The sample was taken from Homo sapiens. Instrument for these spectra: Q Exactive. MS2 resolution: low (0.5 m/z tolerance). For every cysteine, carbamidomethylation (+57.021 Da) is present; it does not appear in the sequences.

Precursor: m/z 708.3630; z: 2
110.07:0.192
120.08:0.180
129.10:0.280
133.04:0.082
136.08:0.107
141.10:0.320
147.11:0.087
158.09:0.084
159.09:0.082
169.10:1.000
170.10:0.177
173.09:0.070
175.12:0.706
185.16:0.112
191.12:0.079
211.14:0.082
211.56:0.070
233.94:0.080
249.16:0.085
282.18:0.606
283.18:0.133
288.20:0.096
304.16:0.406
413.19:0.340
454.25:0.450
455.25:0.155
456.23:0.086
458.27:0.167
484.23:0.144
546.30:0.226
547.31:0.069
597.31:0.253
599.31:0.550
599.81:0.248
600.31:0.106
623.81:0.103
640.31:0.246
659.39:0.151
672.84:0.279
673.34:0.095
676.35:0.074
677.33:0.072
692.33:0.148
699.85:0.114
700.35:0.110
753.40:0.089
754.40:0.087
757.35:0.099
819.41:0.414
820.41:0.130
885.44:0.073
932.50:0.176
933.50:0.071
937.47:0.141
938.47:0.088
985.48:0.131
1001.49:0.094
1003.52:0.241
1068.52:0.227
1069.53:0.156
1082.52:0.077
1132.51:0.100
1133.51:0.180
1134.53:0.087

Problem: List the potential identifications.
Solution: AM(+15.99)ETGSIIIAEHK (98%)

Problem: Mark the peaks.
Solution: 110.07 [H immonium] | 129.10 [y1-H2O+] | 147.11 [y1+] | 191.12 [a2+] | 413.19 [y3+] | 484.23 [y4+] | 597.31 [y5+] | 599.31 [y11++] | 672.84 [y12++] | 819.41 [b8+] | 820.41 [b8+ 13C] | 932.50 [b9+] | 933.50 [b9+ 13C] | 985.48 [b10-H2O+] | 1003.52 [b10+] | 1068.52 [y10+] | 1069.53 [y10+ 13C] | 1132.51 [b11+]

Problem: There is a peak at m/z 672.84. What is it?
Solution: The identity of the m/z 672.84 peak is y12++: the last 12 residues (METGSIIIAEHK), charge 2+.

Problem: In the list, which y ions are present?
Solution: y1, y3, y4, y5, y10, y11 and y12.

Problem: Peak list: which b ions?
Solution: b8, b9, b10 and b11.